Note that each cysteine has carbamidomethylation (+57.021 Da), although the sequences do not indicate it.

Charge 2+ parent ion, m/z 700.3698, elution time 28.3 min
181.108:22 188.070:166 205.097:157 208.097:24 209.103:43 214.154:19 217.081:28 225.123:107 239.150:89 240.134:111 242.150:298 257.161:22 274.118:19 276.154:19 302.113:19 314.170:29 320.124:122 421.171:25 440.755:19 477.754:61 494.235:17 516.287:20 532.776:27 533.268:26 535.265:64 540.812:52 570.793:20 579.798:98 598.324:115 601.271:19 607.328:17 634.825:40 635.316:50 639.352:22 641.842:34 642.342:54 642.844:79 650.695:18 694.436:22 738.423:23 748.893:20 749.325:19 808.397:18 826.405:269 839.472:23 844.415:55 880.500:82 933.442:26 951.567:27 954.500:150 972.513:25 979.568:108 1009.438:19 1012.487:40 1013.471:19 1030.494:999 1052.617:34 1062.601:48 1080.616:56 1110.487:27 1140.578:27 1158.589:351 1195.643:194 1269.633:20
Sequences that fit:
1) IQKPARGEVTDW (99%)
Formula: C62H98N18O19
Theoretical neutral mass: 1398.7256 Da
Precursor neutral mass: 1398.725 Da
Marked peaks:
205.10  y1
214.15  a2
217.08  TD internal
225.12  b2-NH3
242.15  b2
257.16  QK internal
302.11  y2-H2O
320.12  y2
421.17  y3
440.76  b8^2
540.81  b10^2
570.79  y10-H2O^2
579.80  y10^2
598.32  b11^2
634.83  y11-H2O^2
635.32  y11-NH3^2
694.44  b6
880.50  b8
933.44  y8
951.57  a9
979.57  b9
1012.49  y9-H2O
1013.47  y9-NH3
1030.49  y9
1052.62  a10
1062.60  b10-H2O
1080.62  b10
1140.58  y10-H2O
1158.59  y10
1195.64  b11

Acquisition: The sample was sourced from Thermochaetoides thermophila. Mitochondrial complex I was purified from the thermophilic fungus Chaetomium thermophilum for a cryo-EM structure study. A single proteomic run checks the protein composition of the purified complex. Recorded for this sample: material: purified mitochondrial complex I. Proteolytic enzyme: trypsin. Data were collected with HCD fragmentation on Orbitrap Fusion Lumos.